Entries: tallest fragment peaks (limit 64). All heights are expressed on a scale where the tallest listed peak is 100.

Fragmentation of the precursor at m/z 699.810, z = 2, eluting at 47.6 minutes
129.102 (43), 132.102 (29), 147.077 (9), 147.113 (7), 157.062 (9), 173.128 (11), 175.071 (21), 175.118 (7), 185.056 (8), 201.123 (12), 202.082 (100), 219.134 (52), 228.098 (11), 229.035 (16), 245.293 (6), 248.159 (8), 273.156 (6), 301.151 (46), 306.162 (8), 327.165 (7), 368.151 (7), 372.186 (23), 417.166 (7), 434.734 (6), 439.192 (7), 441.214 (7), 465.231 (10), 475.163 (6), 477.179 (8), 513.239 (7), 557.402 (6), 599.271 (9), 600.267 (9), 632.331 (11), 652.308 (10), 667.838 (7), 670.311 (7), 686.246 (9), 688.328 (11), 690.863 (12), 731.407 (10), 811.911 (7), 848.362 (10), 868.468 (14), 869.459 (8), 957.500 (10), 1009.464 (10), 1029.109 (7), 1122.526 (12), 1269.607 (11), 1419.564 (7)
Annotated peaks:
y1: 132.102
y2: 219.134
y3: 306.162
b2: 202.082
b3: 301.151
b4: 372.186
b8: 688.328
b9: 848.362
y2-H2O: 201.123
b2-NH3: 185.056
b5-H2O: 441.214
b7-H2O: 599.271
b7-NH3: 600.267
b8-H2O: 670.311
a3: 273.156
internal SS-CO: 147.077
internal SS-H2O: 157.062
internal SS: 175.071
Sequence: SNVASSAAC(cam)SSASSL - 0.99
Modifications: carbamidomethylation on C9; Calculated monoisotopic mass: 1397.6093 Da; Matched intensity: 54%; Bonds covered: 8 of 14; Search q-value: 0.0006; Protein's organism: Homo sapiens; Neutral mass: 1397.605 Da; Residues the ladder does not order: S1-N2, S5-A8, S10-A12

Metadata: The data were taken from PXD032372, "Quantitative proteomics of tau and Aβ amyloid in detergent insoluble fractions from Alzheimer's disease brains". The sample analysed here came from Homo sapiens. Sample details: material: frontal cortex; clinical group: Alzheimer's disease. Protease for the digest: trypsin. Spectra were recorded on Orbitrap Eclipse using HCD fragmentation.